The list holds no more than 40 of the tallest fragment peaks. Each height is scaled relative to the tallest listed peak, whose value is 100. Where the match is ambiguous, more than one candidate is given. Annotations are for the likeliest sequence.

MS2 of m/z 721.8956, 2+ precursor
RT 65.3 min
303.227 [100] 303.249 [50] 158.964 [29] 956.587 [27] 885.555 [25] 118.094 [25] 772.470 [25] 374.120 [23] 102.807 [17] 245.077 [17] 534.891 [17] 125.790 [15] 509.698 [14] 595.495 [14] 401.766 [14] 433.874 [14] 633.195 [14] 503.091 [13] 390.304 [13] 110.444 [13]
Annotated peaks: 245.077 = b2+, 374.120 = b3+, 772.470 = y7+, 885.555 = y8+, 956.587 = y9+
Best hit: DEELAISLIQVGR
Assignment confidence: fairly confident, 90%
Modifications: none | Formula: C62H107N17O22 | Calculated monoisotopic mass: 1441.7777 Da | Error: -0.7 ppm | Protein: Slr0645 protein (slr0645, Q55727) | Location: 146-158 | Taxon: Synechocystis sp.

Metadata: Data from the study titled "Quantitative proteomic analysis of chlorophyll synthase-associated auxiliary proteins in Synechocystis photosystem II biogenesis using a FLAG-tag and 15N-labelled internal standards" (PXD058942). Sample origin: Synechocystis sp. PCC 6803. The study examines how chlorophyll synthase (ChlG) associates with Ycf39 and the high-light-inducible proteins HliC and HliD during photosystem II biogenesis in Synechocystis. FLAG-tagged ChlG complexes were pulled down from thylakoid membranes and quantified by mass spectrometry against 15N-labelled artificial protein standards. The deposited runs are two replicate pulldowns from the HliC knock-out strain after a shift to high light. Conditions of this sample: strain: FLAG-ChlG/ΔchlG/ΔhliC; genotype: FLAG-tagged ChlG, chlG deletion, hliC knockout; material: thylakoid membranes; treatment: high light (300 µmol photons m-2 s-1); time: 2 h high light; medium: BG11; extract: anti-FLAG pulldown of FLAG-ChlG complexes. The peptides result from digestion with trypsin. The spectra were recorded on Q Exactive HF.